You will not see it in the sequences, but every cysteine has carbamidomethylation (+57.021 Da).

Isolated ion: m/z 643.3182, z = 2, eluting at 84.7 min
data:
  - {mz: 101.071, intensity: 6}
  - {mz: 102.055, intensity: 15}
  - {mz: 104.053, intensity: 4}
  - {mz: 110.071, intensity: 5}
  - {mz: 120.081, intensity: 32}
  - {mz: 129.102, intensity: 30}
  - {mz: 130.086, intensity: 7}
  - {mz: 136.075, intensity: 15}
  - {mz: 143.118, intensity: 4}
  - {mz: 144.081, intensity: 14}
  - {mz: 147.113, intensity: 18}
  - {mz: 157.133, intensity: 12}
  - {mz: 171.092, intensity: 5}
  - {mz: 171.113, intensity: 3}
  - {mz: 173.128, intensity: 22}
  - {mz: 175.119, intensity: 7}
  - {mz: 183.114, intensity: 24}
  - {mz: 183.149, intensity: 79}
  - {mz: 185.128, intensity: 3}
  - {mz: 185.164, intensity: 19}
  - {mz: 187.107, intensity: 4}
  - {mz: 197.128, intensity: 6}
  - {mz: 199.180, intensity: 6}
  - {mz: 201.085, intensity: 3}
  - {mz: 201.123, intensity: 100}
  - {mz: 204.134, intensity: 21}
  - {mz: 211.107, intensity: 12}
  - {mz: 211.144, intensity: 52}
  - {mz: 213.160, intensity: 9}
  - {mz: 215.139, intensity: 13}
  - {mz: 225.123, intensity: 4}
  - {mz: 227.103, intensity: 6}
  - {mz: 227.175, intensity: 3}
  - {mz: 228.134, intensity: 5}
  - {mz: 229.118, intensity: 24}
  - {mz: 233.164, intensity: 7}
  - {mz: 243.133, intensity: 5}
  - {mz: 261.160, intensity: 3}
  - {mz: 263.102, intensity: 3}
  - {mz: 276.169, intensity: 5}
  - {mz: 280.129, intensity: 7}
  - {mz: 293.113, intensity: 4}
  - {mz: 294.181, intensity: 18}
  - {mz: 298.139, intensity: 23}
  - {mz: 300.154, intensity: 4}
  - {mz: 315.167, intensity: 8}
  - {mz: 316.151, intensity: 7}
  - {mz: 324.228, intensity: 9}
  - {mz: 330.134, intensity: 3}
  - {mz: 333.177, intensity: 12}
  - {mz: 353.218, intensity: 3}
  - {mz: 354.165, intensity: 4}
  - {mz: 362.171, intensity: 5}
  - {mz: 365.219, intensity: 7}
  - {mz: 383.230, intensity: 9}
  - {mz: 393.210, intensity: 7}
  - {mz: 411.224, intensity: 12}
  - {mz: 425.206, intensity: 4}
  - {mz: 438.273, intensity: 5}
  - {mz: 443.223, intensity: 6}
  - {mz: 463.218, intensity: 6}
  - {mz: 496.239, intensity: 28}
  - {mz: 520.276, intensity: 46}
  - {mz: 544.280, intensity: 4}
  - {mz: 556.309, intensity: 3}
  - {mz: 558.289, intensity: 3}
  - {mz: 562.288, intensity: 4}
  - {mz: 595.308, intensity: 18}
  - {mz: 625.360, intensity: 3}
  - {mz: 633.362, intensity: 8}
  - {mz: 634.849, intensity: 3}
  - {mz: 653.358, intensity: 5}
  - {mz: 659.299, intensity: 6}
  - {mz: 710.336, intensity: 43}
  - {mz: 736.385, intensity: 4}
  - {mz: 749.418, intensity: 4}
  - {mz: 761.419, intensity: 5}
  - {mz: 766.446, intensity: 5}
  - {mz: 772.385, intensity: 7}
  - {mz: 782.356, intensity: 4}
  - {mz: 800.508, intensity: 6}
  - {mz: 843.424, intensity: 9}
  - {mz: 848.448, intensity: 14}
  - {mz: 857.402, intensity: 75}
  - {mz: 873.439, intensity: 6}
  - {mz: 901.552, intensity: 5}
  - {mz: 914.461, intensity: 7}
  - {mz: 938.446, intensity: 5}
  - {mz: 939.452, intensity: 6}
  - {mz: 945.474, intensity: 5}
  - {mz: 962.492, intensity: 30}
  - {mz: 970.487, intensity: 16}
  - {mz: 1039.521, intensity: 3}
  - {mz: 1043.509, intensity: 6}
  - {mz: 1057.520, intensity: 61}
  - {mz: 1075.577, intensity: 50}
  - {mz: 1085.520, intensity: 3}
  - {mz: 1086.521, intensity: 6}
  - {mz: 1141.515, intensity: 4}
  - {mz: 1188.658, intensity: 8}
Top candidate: EVSLFDVYEGK
ID confidence: confident
Modifications: none
Precursor mass error: -1.5 ppm
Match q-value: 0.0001
Precursor neutral mass: 1284.622 Da
Order taken from the database: E1-V2
What each peak is: y1 (147.113), y2 (204.134), y3 (333.177), y4 (496.239), y5 (595.308), y6 (710.336), y7 (857.402), y8 (970.487), y9 (1057.520), b2 (229.118), b3 (316.151), y1-H2O (129.102), y1-NH3 (130.086), y2-NH3 (187.107), y3-H2O (315.167), b2-H2O (211.107), b3-H2O (298.139), b4-H2O (411.224), b5-H2O (558.289), b7-H2O (772.385), a1 (102.055), a2 (201.123), int. LF-CO (233.164), int. LF (261.160), int. FD (263.102), int. YE (293.113), int. FDV (362.171), int. SLFD (463.218), imm. F (120.081), imm. Y (136.075)

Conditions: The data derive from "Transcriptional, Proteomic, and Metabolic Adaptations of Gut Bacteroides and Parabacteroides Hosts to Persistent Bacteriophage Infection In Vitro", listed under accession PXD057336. Protease: trypsin. Mass spectrometer: Orbitrap Exploris 480. Fragmentation method: HCD.